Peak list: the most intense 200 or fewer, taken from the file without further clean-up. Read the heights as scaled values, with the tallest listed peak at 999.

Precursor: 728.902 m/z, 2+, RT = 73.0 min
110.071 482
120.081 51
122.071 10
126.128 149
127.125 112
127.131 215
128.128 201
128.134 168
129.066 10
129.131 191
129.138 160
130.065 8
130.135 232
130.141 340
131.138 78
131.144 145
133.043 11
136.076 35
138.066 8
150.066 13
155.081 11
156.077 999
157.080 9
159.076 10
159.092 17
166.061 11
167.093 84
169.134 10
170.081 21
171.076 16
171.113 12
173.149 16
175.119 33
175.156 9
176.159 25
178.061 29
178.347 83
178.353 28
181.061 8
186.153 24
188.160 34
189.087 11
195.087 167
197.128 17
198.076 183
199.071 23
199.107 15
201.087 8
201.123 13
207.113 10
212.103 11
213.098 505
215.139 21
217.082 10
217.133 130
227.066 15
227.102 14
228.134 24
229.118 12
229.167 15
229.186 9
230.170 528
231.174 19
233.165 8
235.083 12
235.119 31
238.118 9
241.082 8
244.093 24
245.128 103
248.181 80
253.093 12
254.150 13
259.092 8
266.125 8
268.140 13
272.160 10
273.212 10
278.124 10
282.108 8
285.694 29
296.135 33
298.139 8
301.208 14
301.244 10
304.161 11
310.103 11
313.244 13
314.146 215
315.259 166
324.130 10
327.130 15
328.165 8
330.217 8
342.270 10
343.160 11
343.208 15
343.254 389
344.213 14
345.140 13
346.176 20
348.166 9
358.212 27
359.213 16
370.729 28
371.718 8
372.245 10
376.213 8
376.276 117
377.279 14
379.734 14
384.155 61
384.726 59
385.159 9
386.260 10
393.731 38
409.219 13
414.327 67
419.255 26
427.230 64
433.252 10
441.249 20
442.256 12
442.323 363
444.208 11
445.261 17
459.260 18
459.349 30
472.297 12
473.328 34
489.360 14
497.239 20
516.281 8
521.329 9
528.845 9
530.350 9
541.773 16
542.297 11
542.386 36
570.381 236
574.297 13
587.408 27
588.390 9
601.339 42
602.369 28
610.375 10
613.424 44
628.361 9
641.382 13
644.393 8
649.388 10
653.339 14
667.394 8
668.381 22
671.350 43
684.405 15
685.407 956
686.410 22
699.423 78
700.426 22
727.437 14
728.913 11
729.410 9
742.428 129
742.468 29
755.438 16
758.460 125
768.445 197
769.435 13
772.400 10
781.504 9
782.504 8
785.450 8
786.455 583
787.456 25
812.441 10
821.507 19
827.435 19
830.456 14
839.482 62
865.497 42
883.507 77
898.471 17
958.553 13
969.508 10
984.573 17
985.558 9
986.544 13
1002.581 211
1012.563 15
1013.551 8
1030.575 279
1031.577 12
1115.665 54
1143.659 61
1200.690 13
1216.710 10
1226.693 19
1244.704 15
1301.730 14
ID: (tmt)-LVQDTPFLTGH
Confidence in the match: 99%
Mods: a TMT 6/10/11-plex tag on the N-terminus
Chemical formula: C64[13C]4H106N15[15N]O19
Share of listed intensity explained: 79%
From protein: Caspase recruitment domain-containing protein 19 (CARD19, Q96LW7)
Residues: 10-20
Organism: Homo sapiens
Neutral mass: 1455.789 Da
Peak labels: 110.07: Imm-H, 120.08: Imm-F, 126.13: reporter ion, 127.13: reporter ion, 127.13: reporter ion, 128.13: reporter ion, 128.13: reporter ion, 129.13: reporter ion, 129.14: reporter ion, 130.14: reporter ion, 130.14: reporter ion, 131.14: reporter ion, 131.14: reporter ion, 138.07: y1-H2O, 156.08: y1, 157.08: y1 isotope, 159.08: internal-TG, 171.11: internal-TP-CO, 189.09: internal-DT-CO, 195.09: y2-H2O, 197.13: internal-LT-H2O, 199.07: internal-DT-H2O, 199.11: internal-TP, 213.10: y2, 215.14: internal-LT, 217.08: internal-DT, 217.13: internal-PF-CO, 228.13: internal-VQ, 230.17: cleaved tag, 231.17: cleaved tag isotope, 244.09: internal-QD, 245.13: internal-PF, 254.15: internal-LTG-H2O, 272.16: internal-LTG, 296.14: y3-H2O, 314.15: y3, 315.26: a1, 327.13: internal-QDT-H2O, 328.17: internal-TPF-H2O, 343.16: internal-VQD, 343.25: b1, 345.14: internal-QDT, 346.18: internal-TPF, 358.21: internal-PFL, 409.22: y4-H2O, 414.33: a2, 427.23: y4, 442.32: b2, 444.21: internal-VQDT, 459.26: internal-TPFL, 516.28: internal-PFLTG, 542.39: a3, 570.38: b3, 574.30: y5, 653.34: y6-H2O, 667.39: b4-H2O, 668.38: b4-NH3, 671.35: y6, 685.41: b4, 686.41: b4 isotope, 758.46: a5, 768.45: b5-H2O, 769.44: b5-NH3, 772.40: y7, 786.46: b5, 787.46: b5 isotope, 865.50: b6-H2O, 883.51: b6, 1002.58: a7, 1012.56: b7-H2O, 1013.55: b7-NH3, 1030.58: b7, 1031.58: b7 isotope, 1115.67: a8, 1143.66: b8, 1216.71: a9, 1226.69: b9-H2O, 1244.70: b9, 1301.73: b10

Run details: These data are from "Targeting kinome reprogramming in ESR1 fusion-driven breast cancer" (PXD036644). Species in the dataset: Homo sapiens and Mus musculus. Cryo-pulverized tumors lysed in 8M urea, LysC/trypsin digested, TMT11 labelled, high-pH RP fractionated (96 to 25 fractions); Fe-NTA phosphopeptide enrichment; Easy-nLC 1200 with Orbitrap Fusion Lumos, HCD. The sample: material: patient-derived xenograft tumor; clinical group: ER-positive breast cancer; fraction: 04. The digest was prepared with trypsin. Peptides were fragmented with HCD.